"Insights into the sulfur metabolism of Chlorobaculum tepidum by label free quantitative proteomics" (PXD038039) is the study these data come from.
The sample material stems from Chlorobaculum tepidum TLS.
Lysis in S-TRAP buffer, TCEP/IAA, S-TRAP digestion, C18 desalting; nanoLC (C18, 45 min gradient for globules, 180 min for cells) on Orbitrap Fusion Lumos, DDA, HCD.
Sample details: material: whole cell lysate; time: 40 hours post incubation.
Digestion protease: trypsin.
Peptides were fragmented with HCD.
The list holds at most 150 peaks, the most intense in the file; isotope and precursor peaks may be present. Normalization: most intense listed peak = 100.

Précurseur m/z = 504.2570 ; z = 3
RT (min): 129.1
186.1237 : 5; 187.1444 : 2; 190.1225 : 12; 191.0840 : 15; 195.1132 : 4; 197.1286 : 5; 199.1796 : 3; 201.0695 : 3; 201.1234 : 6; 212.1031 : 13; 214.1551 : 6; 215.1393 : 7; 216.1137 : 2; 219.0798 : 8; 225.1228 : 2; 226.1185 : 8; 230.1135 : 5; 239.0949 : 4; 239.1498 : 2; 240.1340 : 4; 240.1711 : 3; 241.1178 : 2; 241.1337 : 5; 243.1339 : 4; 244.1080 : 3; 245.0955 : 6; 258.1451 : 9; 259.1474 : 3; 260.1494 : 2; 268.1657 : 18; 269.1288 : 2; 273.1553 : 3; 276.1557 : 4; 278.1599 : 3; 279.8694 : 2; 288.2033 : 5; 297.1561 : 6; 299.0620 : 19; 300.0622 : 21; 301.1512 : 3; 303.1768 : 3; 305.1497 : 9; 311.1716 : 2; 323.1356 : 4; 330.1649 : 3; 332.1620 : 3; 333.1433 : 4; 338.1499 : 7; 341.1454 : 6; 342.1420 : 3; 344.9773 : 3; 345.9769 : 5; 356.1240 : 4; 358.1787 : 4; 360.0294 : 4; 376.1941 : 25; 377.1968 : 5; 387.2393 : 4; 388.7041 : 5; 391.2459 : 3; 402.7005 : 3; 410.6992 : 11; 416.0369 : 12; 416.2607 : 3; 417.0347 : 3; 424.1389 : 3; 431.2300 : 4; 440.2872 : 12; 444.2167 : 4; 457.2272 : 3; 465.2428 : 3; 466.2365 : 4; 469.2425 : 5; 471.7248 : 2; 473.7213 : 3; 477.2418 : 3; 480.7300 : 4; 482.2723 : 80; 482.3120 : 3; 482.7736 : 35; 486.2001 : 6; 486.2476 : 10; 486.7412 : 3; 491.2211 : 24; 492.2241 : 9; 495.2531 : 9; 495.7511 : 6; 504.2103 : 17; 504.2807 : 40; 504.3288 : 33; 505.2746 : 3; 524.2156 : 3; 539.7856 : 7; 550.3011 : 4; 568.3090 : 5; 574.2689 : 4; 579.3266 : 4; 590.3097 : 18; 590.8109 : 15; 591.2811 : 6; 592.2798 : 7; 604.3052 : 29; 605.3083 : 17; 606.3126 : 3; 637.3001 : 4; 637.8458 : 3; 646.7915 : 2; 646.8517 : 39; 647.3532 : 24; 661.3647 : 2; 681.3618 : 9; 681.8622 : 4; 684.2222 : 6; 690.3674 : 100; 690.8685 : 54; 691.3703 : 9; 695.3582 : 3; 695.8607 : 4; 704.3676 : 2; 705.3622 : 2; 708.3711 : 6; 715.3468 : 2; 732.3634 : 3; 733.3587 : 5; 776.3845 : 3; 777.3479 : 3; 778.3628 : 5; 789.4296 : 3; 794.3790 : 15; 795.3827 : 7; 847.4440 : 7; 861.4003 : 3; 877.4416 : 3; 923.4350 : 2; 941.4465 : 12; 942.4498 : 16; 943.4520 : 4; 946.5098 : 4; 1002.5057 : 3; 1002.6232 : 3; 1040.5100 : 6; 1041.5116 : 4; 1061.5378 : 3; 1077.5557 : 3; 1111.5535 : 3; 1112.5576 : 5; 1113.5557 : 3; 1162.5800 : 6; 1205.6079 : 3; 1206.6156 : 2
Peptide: MSLTDVREYLQR
Confidence: very likely, 90%
Modified residues: none
Calculated monoisotopic mass: 1509.7610 Da
Cleavages seen: 9 of 11
Protein: Transcriptional regulator HTH-type FeoC domain-containing protein (CT1741, Q8KBP4)
Protein's organism: Chlorobaculum tepidum
Cleavage: one end was not made by the enzyme
Labelled peaks: 303.1768 [y2], 416.2607 [y3], 579.3266 [y4], 708.3711 [y5], 482.2723 [y7 2+], 539.7856 [y8 2+], 590.3097 [y9 2+], 646.8517 [y10 2+], 690.3674 [y11 2+], 219.0798 [b2], 332.1620 [b3], 847.4440 [y6-NH3], 946.5098 [y7-NH3], 1061.5378 [y8-NH3], 1162.5800 [y9-NH3], 637.8458 [y10-H2O 2+], 681.3618 [y11-H2O 2+], 201.0695 [b2-H2O], 191.0840 [a2], 330.1649 [internal-LTD], 482.7736 [y7 2+ iso1], 590.8109 [y9 2+ iso1], 647.3532 [y10 2+ iso1], 681.8622 [y11-H2O 2+ iso1], 690.8685 [y11 2+ iso1], 691.3703 [y11 2+ iso2]